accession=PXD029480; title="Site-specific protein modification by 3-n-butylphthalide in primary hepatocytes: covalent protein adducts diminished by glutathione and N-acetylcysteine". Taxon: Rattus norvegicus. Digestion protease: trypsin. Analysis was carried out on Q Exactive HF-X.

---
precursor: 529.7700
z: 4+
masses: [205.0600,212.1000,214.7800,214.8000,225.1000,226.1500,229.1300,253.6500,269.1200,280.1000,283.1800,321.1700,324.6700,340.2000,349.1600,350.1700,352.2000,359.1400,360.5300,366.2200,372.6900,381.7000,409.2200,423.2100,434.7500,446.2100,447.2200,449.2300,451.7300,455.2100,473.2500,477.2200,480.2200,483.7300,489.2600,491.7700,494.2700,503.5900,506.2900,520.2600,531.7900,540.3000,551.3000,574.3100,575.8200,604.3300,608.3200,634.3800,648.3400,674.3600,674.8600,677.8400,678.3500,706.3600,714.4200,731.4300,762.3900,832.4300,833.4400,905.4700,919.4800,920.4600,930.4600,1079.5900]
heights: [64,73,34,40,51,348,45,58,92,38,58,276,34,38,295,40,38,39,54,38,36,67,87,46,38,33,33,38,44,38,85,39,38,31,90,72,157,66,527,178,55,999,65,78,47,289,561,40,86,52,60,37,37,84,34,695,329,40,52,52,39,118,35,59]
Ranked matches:
1. GGPKPGGGPGM(ox)GAPGGHPKPPHR	0.98
Modifications: oxidation on M11 | Formula: C91H142N32O25S | Calculated monoisotopic mass: 2115.0545 Da | Precursor error: -1.7 ppm | Matched intensity: 67% | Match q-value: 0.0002 | Protein match: Splicing factor proline and glutamine rich (Sfpq, A0ABZ3NND6) | Protein's organism: Rattus norvegicus | Precursor neutral mass: 2115.051 Da
Assignments: 212.1000 (b3), 253.6500 (y4++), 283.1800 (internal GPK), 340.2000 (b4), 359.1400 (internal GPGM(ox)), 360.5300 (y10+++), 366.2200 (y6++), 372.6900 (b10-H2O++), 381.7000 (b10++), 434.7500 (y7++), 446.2100 (b11-H2O++), 455.2100 (b11++), 483.7300 (b12++), 489.2600 (y4-NH3), 491.7700 (y9++), 494.2700 (b6), 503.5900 (y15+++), 506.2900 (y4), 531.7900 (y10-NH3++), 540.3000 (y10++), 551.3000 (b7), 574.3100 (internal PGGHPK), 575.8200 (y11++), 604.3300 (y12++), 608.3200 (b8), 634.3800 (y5), 674.3600 (y14-CH4SO++), 674.8600 (y14-CH4SO++ isotope), 677.8400 (y13++), 706.3600 (y14++), 731.4300 (y6), 762.3900 (b10), 1079.5900 (y10)